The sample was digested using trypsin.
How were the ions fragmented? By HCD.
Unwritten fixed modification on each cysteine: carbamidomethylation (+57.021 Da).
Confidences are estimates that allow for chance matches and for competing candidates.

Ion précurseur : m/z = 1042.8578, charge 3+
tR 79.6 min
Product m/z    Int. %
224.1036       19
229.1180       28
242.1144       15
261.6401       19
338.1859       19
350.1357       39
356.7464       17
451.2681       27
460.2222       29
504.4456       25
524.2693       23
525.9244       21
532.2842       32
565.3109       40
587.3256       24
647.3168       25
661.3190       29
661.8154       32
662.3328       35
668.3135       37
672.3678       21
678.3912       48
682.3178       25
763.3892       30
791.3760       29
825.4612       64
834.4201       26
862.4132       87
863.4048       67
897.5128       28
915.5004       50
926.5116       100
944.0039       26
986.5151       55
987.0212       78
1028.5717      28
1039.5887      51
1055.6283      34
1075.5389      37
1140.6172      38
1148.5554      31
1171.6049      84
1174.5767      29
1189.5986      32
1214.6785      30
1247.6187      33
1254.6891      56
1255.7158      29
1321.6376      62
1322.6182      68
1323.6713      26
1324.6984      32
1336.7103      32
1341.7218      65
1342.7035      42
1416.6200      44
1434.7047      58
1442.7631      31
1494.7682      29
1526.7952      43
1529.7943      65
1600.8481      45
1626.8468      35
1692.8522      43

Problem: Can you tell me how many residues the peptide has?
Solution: A total of 26 residues.

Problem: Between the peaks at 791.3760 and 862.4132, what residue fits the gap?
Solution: It works out to 71.0372, which fits alanine (A) (residue mass 71.0371).

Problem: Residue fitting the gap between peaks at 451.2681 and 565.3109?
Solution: Spacing 114.0428 -> asparagine (N), residue mass 114.0429.

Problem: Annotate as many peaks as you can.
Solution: y7 at 926.5116; b7 at 862.4132; y13 at 1529.7943; y11 at 1341.7218; y6 at 825.4612; b11 at 1321.6376; b12 at 1434.7047; y10 at 1254.6891; y8 at 1039.5887; y5 at 678.3912; y14 at 1692.8522; y4 at 565.3109; y18-H2O++ at 1075.5389; b11++ M+1 at 661.8154; y11-NH3 at 1324.6984; y12 at 1442.7631; b6 at 791.3760; b11++ at 661.3190; int(APQY) at 460.2222; y3 at 451.2681; a7 at 834.4201; y2 at 338.1859

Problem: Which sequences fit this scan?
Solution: FTELYHAPQYAIYSTSNTLTFLNLYR [99%]

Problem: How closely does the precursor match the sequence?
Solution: The computed m/z is 1042.8572; the error is therefore +0.6 ppm.

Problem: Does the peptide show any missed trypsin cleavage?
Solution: No.

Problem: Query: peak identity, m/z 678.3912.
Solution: Peak m/z 678.3912 -> y5: the last 5 residues (LNLYR), charge 1+.